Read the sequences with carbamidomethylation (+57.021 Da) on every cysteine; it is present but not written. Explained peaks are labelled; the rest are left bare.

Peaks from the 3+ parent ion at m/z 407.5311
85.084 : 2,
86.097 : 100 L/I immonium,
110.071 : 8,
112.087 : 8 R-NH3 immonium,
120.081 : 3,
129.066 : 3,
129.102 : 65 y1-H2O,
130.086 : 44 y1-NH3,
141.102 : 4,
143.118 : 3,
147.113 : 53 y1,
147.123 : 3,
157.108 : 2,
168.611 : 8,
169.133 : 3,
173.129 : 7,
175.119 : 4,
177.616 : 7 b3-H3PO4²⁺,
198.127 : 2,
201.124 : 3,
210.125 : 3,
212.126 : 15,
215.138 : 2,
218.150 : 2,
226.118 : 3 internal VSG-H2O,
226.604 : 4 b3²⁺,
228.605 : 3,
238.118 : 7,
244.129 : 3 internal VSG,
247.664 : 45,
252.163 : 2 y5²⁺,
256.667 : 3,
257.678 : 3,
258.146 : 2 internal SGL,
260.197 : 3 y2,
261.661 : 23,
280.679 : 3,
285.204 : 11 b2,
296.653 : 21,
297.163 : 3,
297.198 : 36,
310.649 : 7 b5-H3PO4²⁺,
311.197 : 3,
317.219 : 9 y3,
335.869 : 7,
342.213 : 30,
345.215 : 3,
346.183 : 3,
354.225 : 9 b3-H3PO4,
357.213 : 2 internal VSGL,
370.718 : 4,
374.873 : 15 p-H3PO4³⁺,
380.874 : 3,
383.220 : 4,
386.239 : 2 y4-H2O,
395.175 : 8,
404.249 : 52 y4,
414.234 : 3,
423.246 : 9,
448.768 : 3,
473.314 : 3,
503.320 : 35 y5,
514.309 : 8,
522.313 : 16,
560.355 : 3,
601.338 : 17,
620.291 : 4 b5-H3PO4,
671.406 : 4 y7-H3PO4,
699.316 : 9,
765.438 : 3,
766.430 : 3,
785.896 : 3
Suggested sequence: RKS[+79.9663]S[+79.9663]VVSGLK (99%)
Modifications: phosphorylation on S3 and phosphorylation on S4 | Theoretical neutral mass: 1219.5727 Da | Error: -1.0 ppm | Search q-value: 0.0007 | Measured neutral mass: 1219.571 Da | Stretches of unproven order: R1-K2, S4-V5

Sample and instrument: The biological source of the sample is Caenorhabditis elegans. Experimental condition: material: whole animals, neuronal proteins labelled by TurboID; genotype: pan-neuronal pkc-1(A160E) gain of function; pan-neuronal TurboID; time: young adult; extract: streptavidin-enriched proteins, phosphopeptides. The peptides come from proteins digested with trypsin. Instrument: Q Exactive HF, HCD.